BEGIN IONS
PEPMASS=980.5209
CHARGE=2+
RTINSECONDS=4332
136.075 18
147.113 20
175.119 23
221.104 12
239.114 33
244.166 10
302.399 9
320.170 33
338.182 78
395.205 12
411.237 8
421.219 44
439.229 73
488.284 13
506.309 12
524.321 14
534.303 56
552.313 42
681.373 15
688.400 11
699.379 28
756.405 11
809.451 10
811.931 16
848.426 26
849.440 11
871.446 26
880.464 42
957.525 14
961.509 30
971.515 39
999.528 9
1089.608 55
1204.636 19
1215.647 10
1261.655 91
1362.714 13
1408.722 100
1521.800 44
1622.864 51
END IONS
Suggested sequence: SLHTLFGDKLC[Carbamidomethyl]TVAT[Formyl]LR
How sure: 85%
Modified residues: carbamidomethylation on C11 and formylation on T15; Elemental formula: C86H142N24O26S; Precursor mass error: +1.3 ppm; Intensity explained: 86%; Bonds covered: 12 of 16; Source protein: Albumin (ALB, P02768); Residues: 89-105; Taxon: Homo sapiens
Matched peaks:
mz,ion
175.119,y1
221.104,internal-HT-H2O
239.114,internal-HT
320.170,b3-H2O
338.182,b3
411.237,a4
421.219,b4-H2O
439.229,b4
488.284,y4
524.321,a5
534.303,b5-H2O
552.313,b5
681.373,b6-H2O
688.400,y6
699.379,b6
756.405,b7
811.931,y14(2+)
848.426,y7
880.464,y15(2+)
961.509,y8
971.515,precursor-H2O(2+)
999.528,b9
1089.608,y9
1204.636,y10
1261.655,y11
1408.722,y12
1521.800,y13
1622.864,y14

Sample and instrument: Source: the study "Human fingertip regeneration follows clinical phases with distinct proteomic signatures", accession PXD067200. Taxon: Homo sapiens. Sample details: material: wound fluid; clinical group: fingertip amputation wound; treatment: silicone finger cap. Proteins were subjected to digestion with trypsin. The peptides were measured on Q Exactive HF.